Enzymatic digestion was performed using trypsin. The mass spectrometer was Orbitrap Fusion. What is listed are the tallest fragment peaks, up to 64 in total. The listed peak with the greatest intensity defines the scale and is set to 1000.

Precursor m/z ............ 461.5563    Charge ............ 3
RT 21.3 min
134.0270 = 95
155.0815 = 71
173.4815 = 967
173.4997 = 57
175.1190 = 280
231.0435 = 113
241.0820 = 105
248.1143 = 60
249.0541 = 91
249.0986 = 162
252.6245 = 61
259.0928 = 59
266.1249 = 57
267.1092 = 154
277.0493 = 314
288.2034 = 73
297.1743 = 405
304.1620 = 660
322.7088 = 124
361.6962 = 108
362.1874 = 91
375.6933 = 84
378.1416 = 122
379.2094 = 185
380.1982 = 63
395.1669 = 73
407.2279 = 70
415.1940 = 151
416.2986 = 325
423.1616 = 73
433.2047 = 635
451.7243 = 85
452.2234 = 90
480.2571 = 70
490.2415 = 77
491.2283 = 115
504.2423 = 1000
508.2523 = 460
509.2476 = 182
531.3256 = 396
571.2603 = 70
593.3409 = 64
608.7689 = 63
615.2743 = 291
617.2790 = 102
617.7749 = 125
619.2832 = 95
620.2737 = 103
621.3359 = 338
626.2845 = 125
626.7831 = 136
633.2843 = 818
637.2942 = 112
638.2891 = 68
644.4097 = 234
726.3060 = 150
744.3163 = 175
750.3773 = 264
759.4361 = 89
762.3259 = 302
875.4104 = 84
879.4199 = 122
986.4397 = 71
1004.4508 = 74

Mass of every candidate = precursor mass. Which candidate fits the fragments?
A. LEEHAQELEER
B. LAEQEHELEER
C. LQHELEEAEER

LQHELEEAEER, choice C. b and y ions matched to peaks: 3 for A, 3 for B and 16 for C.

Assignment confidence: very strong, 99%
Explained peaks:
* 175.1190 = y1
* 241.0820 = internal-EE-H2O
* 249.0986 = internal-HE-H2O
* 252.6245 = y4++
* 259.0928 = internal-EE
* 266.1249 = internal-QH
* 267.1092 = internal-HE
* 304.1620 = y2
* 375.6933 = b6++
* 379.2094 = b3
* 395.1669 = internal-QHE
* 415.1940 = y3-H2O
* 433.2047 = y3
* 480.2571 = a4
* 490.2415 = b4-H2O
* 491.2283 = b4-NH3
* 504.2423 = y4
* 508.2523 = b4
* 571.2603 = y9++
* 593.3409 = a5
* 615.2743 = y5-H2O
* 621.3359 = b5
* 626.2845 = y10-H2O++
* 626.7831 = y10-H2O++ 13C
* 633.2843 = y5
* 744.3163 = y6-H2O
* 750.3773 = b6
* 762.3259 = y6
* 875.4104 = y7
* 879.4199 = b7
* 986.4397 = y8-H2O
* 1004.4508 = y8